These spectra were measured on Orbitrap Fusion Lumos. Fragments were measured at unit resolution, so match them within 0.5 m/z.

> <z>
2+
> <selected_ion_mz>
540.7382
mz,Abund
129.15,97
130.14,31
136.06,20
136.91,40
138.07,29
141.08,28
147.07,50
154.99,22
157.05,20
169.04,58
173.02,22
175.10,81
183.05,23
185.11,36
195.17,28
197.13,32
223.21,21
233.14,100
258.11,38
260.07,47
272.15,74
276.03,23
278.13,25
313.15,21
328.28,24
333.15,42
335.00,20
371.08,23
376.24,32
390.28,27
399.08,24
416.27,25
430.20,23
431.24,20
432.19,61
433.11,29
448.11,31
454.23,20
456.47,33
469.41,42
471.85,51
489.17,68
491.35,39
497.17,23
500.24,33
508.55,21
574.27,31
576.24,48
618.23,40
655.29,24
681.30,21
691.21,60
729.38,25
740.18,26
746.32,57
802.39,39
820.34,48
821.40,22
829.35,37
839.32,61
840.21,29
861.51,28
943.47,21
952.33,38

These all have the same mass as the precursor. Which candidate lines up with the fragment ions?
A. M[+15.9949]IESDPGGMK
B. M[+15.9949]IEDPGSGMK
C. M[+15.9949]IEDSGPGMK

C, which is M[+15.9949]IEDSGPGMK.

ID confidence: almost certain
Peak identities: y1 147.07, y2 278.13, y3 335.00, y4 432.19, y5 489.17, y6 576.24, y7 691.21, y8 820.34, b3 390.28, b7 746.32, y2-H2O 260.07, a2 233.14, y8 isotope 821.40